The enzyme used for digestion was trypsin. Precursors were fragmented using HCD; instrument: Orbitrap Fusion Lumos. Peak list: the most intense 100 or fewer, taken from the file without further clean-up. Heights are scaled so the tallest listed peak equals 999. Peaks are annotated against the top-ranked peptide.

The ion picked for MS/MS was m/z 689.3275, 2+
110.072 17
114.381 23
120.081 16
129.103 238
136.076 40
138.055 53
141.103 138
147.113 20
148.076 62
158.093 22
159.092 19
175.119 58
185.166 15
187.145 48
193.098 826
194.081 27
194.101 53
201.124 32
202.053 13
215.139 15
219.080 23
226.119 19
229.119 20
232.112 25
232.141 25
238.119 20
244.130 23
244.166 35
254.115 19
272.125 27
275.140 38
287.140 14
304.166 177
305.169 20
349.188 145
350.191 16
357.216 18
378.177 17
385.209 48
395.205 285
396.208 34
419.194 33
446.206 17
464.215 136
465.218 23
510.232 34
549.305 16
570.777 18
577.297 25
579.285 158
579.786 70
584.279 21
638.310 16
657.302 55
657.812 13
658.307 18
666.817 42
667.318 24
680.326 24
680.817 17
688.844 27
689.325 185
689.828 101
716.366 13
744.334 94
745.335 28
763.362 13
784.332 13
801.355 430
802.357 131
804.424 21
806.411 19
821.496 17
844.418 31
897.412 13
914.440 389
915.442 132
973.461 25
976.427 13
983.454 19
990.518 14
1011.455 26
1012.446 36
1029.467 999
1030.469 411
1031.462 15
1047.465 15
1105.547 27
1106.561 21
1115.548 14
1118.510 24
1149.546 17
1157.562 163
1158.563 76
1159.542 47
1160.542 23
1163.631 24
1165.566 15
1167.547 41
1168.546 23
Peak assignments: 175.119 -> y1+ | 232.141 -> y2+ | 395.205 -> y3+ | 510.232 -> y4+ | 657.302 -> y5+ | 744.334 -> y6+ | 801.355 -> y7+ | 914.440 -> y8+ | 1029.467 -> y9+ | 1157.562 -> y10+ | 579.285 -> y10++ | 349.188 -> b2+ | 464.215 -> b3+ | 577.297 -> b4+ | 983.454 -> b8+ | 158.093 -> y1-NH3+ | 378.177 -> y3-NH3+ | 784.332 -> y7-NH3+ | 897.412 -> y8-NH3+ | 1011.455 -> y9-H2O+ | 1012.446 -> y9-NH3+ | 570.777 -> y10-NH3++ | 446.206 -> b3-H2O+ | 193.098 -> a1+ | 549.305 -> a4+ | 680.326 -> parent-H2O++ | 680.817 -> parent-NH3++ | 689.325 -> parent++ | 201.124 -> internal DI-CO | 229.119 -> internal DI | 244.130 -> internal KD | 357.216 -> internal KDI | 120.081 -> F immonium | 136.076 -> Y immonium | 194.101 -> a1+ M+1 | 350.191 -> b2+ M+1 | 396.208 -> y3+ M+1 | 465.218 -> b3+ M+1 | 579.786 -> y10++ M+1 | 658.307 -> y5+ M+1 | 689.828 -> parent++ M+1 | 745.335 -> y6+ M+1 | 802.357 -> y7+ M+1 | 915.442 -> y8+ M+1 | 1030.469 -> y9+ M+1 | 1158.563 -> y10+ M+1
Shortlist:
1. [+57.0215]-YKDIGSFDYGR [90%]
Mods: carbamidomethylation on the N-terminus
Formula: C62H88N16O20
Precursor error: +3.2 ppm
Explained intensity: 75%
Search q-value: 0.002